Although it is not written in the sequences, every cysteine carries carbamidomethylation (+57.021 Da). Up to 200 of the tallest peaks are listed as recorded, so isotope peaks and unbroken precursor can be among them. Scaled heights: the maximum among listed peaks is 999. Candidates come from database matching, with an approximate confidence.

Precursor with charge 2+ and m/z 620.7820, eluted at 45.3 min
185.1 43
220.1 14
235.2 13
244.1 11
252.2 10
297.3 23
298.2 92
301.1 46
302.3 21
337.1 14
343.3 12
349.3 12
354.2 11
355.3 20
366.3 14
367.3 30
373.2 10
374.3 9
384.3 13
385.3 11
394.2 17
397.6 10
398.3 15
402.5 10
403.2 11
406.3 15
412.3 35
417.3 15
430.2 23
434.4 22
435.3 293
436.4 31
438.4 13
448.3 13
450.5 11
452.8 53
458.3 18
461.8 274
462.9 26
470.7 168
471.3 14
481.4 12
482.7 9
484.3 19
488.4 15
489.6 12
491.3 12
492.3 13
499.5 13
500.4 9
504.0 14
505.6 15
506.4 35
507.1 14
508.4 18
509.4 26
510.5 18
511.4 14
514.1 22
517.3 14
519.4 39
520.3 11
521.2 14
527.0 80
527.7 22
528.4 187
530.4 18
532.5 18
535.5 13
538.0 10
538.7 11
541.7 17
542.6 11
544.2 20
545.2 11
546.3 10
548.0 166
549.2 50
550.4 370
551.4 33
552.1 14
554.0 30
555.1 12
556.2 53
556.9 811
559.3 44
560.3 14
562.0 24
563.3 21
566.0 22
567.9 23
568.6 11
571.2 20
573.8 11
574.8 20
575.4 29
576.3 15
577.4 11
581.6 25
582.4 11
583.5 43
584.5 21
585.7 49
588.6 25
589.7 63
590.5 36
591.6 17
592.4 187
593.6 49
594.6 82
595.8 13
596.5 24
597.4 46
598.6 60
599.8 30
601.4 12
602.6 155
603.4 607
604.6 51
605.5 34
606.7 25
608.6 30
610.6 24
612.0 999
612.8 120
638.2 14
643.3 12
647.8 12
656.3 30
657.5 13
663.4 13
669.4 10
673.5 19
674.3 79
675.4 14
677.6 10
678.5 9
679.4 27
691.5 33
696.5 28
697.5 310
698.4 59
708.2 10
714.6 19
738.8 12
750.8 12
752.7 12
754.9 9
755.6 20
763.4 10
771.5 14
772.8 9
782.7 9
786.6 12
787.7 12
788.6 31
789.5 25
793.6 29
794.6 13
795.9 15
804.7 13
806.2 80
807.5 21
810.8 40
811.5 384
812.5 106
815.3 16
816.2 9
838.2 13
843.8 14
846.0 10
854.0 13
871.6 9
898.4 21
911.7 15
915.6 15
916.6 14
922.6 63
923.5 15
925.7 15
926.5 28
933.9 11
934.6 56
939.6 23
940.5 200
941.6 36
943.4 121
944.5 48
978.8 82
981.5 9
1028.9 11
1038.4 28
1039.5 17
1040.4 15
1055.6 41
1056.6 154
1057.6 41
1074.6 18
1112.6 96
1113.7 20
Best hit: GAGDENFDHLR(+10.01)
Match confidence: 99%
Alternatives: nothing close
Mods: a heavy SILAC label on R11; Chemical formula: C45[13C]6H75N13[15N]4O19; Mass error: -1.1 ppm; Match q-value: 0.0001; Protein: Probable transcriptional regulatory protein NWMN_0638 (NWMN_0638, A6QEX8); Species: Staphylococcus aureus; Neutral mass: 1239.549 Da; Residues the ladder does not order: none
Identified fragments: 185.1: y(1); 298.2: y(2); 301.1: b(4); 412.3: b(5)-H2O; 430.2: b(5); 435.3: y(3); 436.4: y(3) isotope; 461.8: y(7)-H2O++; 470.7: y(7)++; 528.4: y(8)++; 548.0: y(9)-H2O++; 550.4: y(4); 551.4: y(4) isotope; 556.9: y(9)++; 592.4: y(10)++; 612.0: precursor-H2O++; 674.3: b(7)-NH3; 675.4: b(7)-NH3 isotope; 679.4: y(5)-H2O; 697.5: y(5); 698.4: y(5) isotope; 806.2: b(8); 811.5: y(6); 812.5: y(6) isotope; 926.5: b(9)-NH3; 940.5: y(7); 941.6: y(7) isotope; 943.4: b(9); 944.5: b(9) isotope; 1055.6: y(8); 1056.6: b(10); 1057.6: b(10) isotope; 1112.6: y(9); 1113.7: y(9) isotope

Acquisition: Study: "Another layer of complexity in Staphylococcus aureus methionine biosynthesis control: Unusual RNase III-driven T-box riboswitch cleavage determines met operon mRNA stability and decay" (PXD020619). Sample origin: Staphylococcus aureus subsp. aureus str. Newman. Proteins were cut into peptides with trypsin. Tandem mass spectra were obtained by CID. The fragment scans are low resolution (about ±0.5 m/z).